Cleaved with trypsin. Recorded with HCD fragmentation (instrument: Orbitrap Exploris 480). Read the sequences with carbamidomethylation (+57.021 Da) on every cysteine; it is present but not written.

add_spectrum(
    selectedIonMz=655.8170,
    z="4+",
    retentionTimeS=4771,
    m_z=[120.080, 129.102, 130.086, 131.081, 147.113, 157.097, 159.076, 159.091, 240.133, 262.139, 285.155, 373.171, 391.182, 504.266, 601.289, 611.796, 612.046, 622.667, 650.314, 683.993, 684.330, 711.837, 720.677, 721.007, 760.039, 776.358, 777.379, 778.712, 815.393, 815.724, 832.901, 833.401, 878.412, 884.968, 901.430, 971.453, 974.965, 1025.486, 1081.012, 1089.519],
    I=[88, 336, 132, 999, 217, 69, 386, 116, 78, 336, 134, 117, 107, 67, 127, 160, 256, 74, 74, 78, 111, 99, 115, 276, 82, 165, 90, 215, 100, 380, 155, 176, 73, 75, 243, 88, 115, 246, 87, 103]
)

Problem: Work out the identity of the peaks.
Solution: 120.080 [immonium F]; 129.102 [y1-H2O]; 130.086 [y1-NH3]; 131.081 [a2]; 147.113 [y1]; 157.097 [int(GV)]; 159.076 [b2]; 159.091 [immonium W]; 262.139 [y2]; 285.155 [int(QGV)]; 373.171 [y3-H2O]; 391.182 [y3]; 504.266 [y4]; 601.289 [y14³⁺]; 650.314 [y15³⁺]; 683.993 [y16³⁺]; 684.330 [y16³⁺ iso1]; 711.837 [y11²⁺]; 776.358 [y12²⁺]; 777.379 [y6]; 778.712 [y19³⁺]; 832.901 [y13²⁺]; 833.401 [y13²⁺ iso1]; 901.430 [y14²⁺]; 974.965 [y15²⁺]; 1025.486 [y16²⁺]; 1081.012 [y17-NH3²⁺]; 1089.519 [y17²⁺]

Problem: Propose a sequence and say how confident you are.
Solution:
1. SAQGVQTFHIECRETVSWIEDK (prob. 99%)

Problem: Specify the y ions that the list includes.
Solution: y1, y2, y3, y4, y6, y11, y12, y13, y14, y15, y16, y17 and y19.

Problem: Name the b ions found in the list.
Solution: b2.

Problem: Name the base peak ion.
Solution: The peak at m/z 131.081 is the ion a2, which here means the first 2 residues (SA), charge 1+, minus CO.

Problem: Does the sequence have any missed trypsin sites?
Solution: It contains 1, located after R13.